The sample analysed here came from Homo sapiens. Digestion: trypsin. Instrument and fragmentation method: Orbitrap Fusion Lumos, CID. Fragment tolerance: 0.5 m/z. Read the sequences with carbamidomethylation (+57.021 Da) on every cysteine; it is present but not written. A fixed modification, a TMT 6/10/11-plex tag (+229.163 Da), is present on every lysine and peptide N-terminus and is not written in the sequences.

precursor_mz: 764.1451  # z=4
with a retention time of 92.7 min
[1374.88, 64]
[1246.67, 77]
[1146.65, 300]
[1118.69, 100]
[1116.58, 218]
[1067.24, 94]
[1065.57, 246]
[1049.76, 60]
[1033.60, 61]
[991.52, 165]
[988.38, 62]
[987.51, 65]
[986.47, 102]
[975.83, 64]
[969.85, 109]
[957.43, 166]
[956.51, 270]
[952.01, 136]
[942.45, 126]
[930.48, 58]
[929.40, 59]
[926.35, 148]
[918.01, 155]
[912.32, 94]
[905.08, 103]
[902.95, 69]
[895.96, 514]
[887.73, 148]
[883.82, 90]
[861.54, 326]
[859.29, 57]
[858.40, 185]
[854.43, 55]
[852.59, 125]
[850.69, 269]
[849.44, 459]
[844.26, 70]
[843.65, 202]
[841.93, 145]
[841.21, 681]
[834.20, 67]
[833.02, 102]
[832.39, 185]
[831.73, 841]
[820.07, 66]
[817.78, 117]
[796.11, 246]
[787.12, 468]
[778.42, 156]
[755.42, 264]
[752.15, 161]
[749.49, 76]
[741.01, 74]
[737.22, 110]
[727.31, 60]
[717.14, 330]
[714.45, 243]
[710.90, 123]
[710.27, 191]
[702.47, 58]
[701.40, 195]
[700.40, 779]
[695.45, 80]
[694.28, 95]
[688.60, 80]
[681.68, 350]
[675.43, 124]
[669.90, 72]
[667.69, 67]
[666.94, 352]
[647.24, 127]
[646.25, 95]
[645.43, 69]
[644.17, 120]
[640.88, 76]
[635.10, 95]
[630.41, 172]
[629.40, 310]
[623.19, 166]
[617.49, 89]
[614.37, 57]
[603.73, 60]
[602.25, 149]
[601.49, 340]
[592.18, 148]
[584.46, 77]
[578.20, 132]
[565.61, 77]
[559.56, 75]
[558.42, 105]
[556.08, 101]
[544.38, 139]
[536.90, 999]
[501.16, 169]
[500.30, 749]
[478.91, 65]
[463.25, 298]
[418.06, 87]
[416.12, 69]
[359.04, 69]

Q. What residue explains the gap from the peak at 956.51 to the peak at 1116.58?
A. A difference of 160.07 is observed; it matches cysteine (C) with carbamidomethylation, residue mass 160.03.

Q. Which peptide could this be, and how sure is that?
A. NVIDGDLCEQFNSMEPNKQK (firm)

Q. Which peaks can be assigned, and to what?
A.
| m/z | ion |
|---|---|
| 975.83 | y4 |
| 536.90 | y5++ |
| 601.49 | y6++ |
| 666.94 | y7++ |
| 841.21 | y10++ |
| 905.08 | y11++ |
| 969.85 | y12++ |
| 1049.76 | y13++ |
| 956.51 | b7 |
| 1116.58 | b8 |
| 817.78 | b12++ |
| 991.52 | b15++ |
| 852.59 | b13-H2O++ |
| 918.01 | b14-H2O++ |
| 700.40 | y13+++ or a5 |
| 843.65 | y3-H2O or b6 |
| 861.54 | y3 or b13++ |
| 957.43 | b7 iso1 |

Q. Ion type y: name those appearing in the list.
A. y4, y5, y6, y7, y10, y11, y12 and y13.

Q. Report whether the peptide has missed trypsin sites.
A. Total missed: 1 (after K18).

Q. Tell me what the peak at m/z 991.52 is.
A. The peak at m/z 991.52 is assigned to b15++, which represents the first 15 residues (NVIDGDLCEQFNSME), charge 2+.

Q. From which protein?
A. Splicing factor 3B subunit 3 (SF3B3, Q15393), residues 1172 to 1191.